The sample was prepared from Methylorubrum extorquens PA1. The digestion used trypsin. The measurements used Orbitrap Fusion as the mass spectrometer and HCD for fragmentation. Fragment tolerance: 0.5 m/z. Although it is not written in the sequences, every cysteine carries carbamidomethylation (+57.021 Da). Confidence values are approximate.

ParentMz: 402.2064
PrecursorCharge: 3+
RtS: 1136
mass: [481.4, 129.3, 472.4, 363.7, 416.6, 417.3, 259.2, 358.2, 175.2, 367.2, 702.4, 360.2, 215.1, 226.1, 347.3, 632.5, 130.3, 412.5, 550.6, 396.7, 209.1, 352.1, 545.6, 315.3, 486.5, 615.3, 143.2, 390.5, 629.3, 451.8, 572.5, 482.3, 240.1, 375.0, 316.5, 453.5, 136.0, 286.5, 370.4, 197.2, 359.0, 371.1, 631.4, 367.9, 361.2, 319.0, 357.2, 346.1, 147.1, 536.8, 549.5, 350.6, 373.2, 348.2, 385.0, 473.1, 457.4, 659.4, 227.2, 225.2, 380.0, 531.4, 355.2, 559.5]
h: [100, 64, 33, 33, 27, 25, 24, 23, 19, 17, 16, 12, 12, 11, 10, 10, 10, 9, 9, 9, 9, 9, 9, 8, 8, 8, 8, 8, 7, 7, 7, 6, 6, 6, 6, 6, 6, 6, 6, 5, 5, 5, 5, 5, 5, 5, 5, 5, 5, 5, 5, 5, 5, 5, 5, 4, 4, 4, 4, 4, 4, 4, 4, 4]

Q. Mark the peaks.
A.
  175.2 y(1)
  226.1 b(2)-H2O
  259.2 y(3)^2
  360.2 y(5)^2
  373.2 b(3)
  472.4 y(7)-H2O^2
  481.4 y(7)^2
  486.5 b(4)
  545.6 y(8)^2
  632.5 y(4)

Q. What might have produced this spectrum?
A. DKEISDRWR (prob. 99%)

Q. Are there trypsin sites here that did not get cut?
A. 2: after K2 and R7.

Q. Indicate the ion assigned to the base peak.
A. m/z 481.4 corresponds to y(7)^2, i.e. the last 7 residues (EISDRWR), charge 2+.

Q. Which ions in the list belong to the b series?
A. b3 and b4.